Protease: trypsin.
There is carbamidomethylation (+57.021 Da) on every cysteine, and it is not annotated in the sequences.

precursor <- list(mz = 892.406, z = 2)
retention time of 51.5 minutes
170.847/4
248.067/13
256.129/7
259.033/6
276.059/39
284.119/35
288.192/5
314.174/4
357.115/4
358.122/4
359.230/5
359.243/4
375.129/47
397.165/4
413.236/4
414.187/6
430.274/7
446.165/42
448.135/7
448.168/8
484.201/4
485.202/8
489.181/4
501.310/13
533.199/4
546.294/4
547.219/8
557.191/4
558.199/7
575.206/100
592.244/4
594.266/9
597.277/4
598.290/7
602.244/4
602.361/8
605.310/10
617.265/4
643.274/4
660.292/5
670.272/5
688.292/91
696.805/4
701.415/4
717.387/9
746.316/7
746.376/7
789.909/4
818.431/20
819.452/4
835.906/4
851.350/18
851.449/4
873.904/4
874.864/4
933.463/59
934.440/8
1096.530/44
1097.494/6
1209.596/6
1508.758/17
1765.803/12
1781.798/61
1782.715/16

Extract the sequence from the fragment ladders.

The precursor is at m/z 892.406, its charge is 2+, and its neutral mass is 1782.797 Da.

The y ions, taken from the C-terminus, build up from water plus a proton (19.018):
y ion 359.243: +340.225 = an unread stretch
y ion 430.274: +71.031 = A
y ion 501.310: +71.036 = A
y ion 602.361: +101.051 = T
y ion 717.387: +115.026 = D
y ion 818.431: +101.044 = T
y ion 933.463: +115.032 = D
y ion 1096.530: +163.067 = Y
y ion 1209.596: +113.066 = L/I
y ion 1508.758: +299.162 = a gap, perhaps L/I + W
Last y ion to whole peptide (MH+): 275.05 = a gap, perhaps C(+57.02) + D

Starting from a proton (1.007), the b series reads from the N-terminus:
b2 276.059: +275.052 = a gap, perhaps C(+57.02) + D
b3 375.129: +99.070 = V
b4 446.165: +71.036 = A
b5 575.206: +129.041 = E
b6 688.292: +113.086 = L/I
b7 851.350: +163.058 = Y

What the steps support is {275.052}VAELYDTDTAA{340.225}; they leave the rest open. L stands for leucine or isoleucine, which have the same mass.

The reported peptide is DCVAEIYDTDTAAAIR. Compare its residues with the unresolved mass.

- DC[Carbamidomethyl]: calculated 275.058, observed 275.052
- AIR: calculated 340.222, observed 340.225
The whole peptide comes to 1782.809 Da, against 1782.797 measured.

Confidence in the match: 99%
Annotated peaks: 575.21 [b5], 688.29 [b6], 933.46 [y9], 375.13 [b3], 1096.53 [y10], 446.17 [b4], 276.06 [b2], 818.43 [y8], 851.35 [b7], 1508.76 [y14], 501.31 [y5], 248.07 [a2], 605.31 [y11^2], 717.39 [y7], 547.22 [a5], 602.36 [y6], 430.27 [y4], 746.38 [y14-NH3^2], 1209.60 [y11], 670.27 [b6-H2O], 359.24 [y3], 557.19 [b5-H2O], 357.12 [b3-H2O], 413.24 [int VAEI]